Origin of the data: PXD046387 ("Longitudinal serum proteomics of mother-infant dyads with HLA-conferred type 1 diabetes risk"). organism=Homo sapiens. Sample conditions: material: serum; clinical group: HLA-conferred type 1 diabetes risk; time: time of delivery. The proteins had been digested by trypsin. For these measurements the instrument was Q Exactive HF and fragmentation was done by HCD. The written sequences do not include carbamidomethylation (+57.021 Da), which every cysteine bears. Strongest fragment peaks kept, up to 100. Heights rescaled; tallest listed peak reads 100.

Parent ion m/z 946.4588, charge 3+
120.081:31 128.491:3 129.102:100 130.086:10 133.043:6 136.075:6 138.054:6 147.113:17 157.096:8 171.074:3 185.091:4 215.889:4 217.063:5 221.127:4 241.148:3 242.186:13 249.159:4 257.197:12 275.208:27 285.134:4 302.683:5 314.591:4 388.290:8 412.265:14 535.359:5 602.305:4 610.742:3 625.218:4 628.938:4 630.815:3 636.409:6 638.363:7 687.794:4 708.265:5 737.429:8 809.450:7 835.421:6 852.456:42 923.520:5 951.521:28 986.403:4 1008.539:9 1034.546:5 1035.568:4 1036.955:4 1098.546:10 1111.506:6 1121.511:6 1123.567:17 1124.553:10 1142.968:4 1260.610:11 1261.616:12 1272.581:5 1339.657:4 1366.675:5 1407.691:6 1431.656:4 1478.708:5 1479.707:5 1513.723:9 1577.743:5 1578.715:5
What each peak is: 147.113 [y1 +K]; 275.208 [y2 +K]; 388.290 [y3 +L]; 535.359 [y4 +F]; 636.409 [y5 +T]; 1008.539 [y8 +NEE]; 1123.567 [y9 +D]; 1260.610 [y10 +H]; 630.815 [y10^2+]; 1407.691 [y11 +F]; 1478.708 [y12 +A]; 157.096 [b1 +(carb)-L]; 412.265 [b3 +VR]; 638.363 [b5 +PE]; 737.429 [b6 +V]; 852.456 [b7 +D]; 951.521 [b8 +V]; 1098.546 [b9 +M(ox)]; 1577.743 [b13]; 1036.955 [b17^2+]; 130.086 [y1-NH3]; 257.197 [y2-H2O]; 835.421 [b7-NH3]; 1366.675 [b12-CH4SO]; 129.102 [a1]; 242.186 [internal LK]; 285.134 [internal FH]; 120.081 [immonium F]; 133.043 [immonium C(cam)]; 1261.616 [y10 M+1]; 1479.707 [y12 M+1]
ID: (carb)-LVRPEVDVM(ox)CTAFHDNEETFLKK - 0.90
Formula: C123H193N33O40S2 | Monoisotopic mass: 2836.3524 Da | Precursor mass error: +0.8 ppm | Protein match: Albumin (ALB, P02768) | Position in protein: 139-161 | Protein's organism: Homo sapiens